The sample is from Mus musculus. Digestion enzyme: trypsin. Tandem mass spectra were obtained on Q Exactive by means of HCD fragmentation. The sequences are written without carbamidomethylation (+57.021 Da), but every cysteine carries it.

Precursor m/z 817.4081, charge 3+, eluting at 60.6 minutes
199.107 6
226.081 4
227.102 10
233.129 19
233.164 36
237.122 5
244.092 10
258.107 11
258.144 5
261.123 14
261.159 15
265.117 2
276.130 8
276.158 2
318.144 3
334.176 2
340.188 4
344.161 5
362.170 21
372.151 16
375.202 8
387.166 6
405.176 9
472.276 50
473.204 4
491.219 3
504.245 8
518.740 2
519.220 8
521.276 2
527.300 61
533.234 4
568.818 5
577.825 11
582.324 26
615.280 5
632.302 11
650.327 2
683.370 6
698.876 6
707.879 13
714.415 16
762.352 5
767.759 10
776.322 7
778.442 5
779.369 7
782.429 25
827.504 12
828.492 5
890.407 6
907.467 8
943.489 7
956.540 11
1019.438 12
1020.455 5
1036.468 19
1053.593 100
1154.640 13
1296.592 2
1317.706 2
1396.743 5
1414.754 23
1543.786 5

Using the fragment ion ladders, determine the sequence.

The precursor appears at m/z 817.4081 with charge 3+; its neutral mass is 2449.202 Da.

Reading from the C-terminal end, the y series starts at water plus a proton (19.018):
y2 276.158: +257.140 = a gap (could be E + K, or R + T, in either order)
y4 472.276: +196.118 = a gap (could be P + V, in either order)
y(n) 714.415: +242.139 = a gap (could be E + L/I, or K + N, in either order)
y(n) 827.504: +113.089 = L/I
y(n) 956.540: +129.036 = E
y(n) 1053.593: +97.053 = P
y(n) 1154.640: +101.047 = T
y(n) 1317.706: +163.066 = Y
y(n) 1414.754: +97.048 = P
y(n) 1543.786: +129.032 = E
Gap from the last y ion to MH+: 906.42 = a gap (residues unknown)

In the b series, reading runs from the N-terminus and begins at a proton (1.007):
b2 261.159: +260.152 = a gap (could be F + L/I, in either order)
b3 375.202: +114.043 = N
b4 504.245: +129.043 = E
b5 632.302: +128.057 = Q
b6 779.369: +147.067 = F
b8 1036.468: +257.099 = a gap (could be A + W, or C(+57.02) + P, or E + Q, in either order)
b10 1296.592: +260.124 = a gap (could be L/I + M(+15.99), or P + Y, in either order)

Between the cleavages of b 779.369 and y 1543.786, by the precursor mass: 128.06 = Q

These singly charged ions give only part of the sequence: {260.152}NEQFQEPYTPEL{242.139}{196.118}{257.140}. I and L are not distinguished.

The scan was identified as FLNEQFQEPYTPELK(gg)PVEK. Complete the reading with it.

FL accounts for the 260.152 gap (calc. 260.152).
K(gg) accounts for the 242.139 gap (calc. 242.138).
PV accounts for the 196.118 gap (calc. 196.121).
EK accounts for the 257.140 gap (calc. 257.138).
Peptide mass: 2449.217 Da (calculated).

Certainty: good, 90%
Interpreted peaks:
  276.158 y2
  472.276 y4
  714.415 y5
  827.504 y6
  956.540 y7
  1053.593 y8
  527.300 y8++
  1154.640 y9
  577.825 y9++
  1317.706 y10
  1414.754 y11
  707.879 y11++
  1543.786 y12
  261.159 b2
  375.202 b3
  504.245 b4
  632.302 b5
  779.369 b6
  1036.468 b8
  1296.592 b10
  258.144 y2-H2O
  568.818 y9-H2O++
  1396.743 y11-H2O
  698.876 y11-H2O++
  615.280 b5-NH3
  762.352 b6-NH3
  890.407 b7-NH3
  1019.438 b8-NH3
  233.164 a2
  199.107 internal TP
  226.081 internal NE-H2O
  227.102 internal EP
  233.129 internal PY-CO
  237.122 internal YT-CO
  244.092 internal NE
  258.107 internal EQ
  261.123 internal PY
  265.117 internal YT
  340.188 internal PEL
  344.161 internal PYT-H2O
  362.170 internal PYT
  372.151 internal NEQ
  387.166 internal EQF-H2O
  405.176 internal EQF
  519.220 internal NEQF
  533.234 internal EQFQ
  582.324 internal PELK(gg)
  778.442 internal PELK(gg)PV